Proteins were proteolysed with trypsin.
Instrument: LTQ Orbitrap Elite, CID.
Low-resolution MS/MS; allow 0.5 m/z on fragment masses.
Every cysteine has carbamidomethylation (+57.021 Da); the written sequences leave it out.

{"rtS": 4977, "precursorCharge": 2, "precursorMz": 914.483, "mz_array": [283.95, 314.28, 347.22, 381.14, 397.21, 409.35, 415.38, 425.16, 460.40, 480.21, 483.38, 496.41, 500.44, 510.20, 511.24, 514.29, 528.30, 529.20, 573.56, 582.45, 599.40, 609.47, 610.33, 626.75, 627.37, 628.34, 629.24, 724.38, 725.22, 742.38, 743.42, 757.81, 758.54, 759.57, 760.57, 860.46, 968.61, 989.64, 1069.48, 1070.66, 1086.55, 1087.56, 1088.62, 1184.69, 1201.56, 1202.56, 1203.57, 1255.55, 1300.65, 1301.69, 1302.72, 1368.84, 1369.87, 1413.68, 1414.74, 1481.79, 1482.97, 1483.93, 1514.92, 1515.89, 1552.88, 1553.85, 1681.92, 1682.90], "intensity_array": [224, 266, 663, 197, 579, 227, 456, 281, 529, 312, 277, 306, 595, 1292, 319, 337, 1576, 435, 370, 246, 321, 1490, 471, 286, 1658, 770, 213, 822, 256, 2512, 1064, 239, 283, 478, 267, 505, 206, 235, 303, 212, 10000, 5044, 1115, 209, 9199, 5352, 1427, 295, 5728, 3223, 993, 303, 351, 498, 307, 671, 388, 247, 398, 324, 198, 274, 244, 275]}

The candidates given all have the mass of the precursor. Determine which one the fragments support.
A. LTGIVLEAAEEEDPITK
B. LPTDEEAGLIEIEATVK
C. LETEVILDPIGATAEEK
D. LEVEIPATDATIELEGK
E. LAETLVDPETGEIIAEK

Pick E, LAETLVDPETGEIIAEK. Number of matched b and y ions: 3 for A, 4 for B, 4 for C, 4 for D and 24 for E.

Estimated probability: 99%
Fragment annotation: 347.22 is y3+, 460.40 is y4+, 860.46 is y8+, 989.64 is y9+, 1086.55 is y10+, 1201.56 is y11+, 1300.65 is y12+, 1413.68 is y13+, 1514.92 is y14+, 757.81 is y14++, 314.28 is b3+, 528.30 is b5+, 627.37 is b6+, 742.38 is b7+, 968.61 is b9+, 1255.55 is b12+, 1481.79 is b14+, 1552.88 is b15+, 1681.92 is b16+, 397.21 is b4-H2O+, 510.20 is b5-H2O+, 609.47 is b6-H2O+, 724.38 is b7-H2O+, 500.44 is a5+, 599.40 is a6+, 529.20 is b5+ M+1, 628.34 is b6+ M+1, 725.22 is b7-H2O+ M+1, 743.42 is b7+ M+1, 1087.56 is y10+ M+1, 1202.56 is y11+ M+1, 1301.69 is y12+ M+1, 1414.74 is y13+ M+1, 1482.97 is b14+ M+1, 1515.89 is y14+ M+1, 1682.90 is b16+ M+1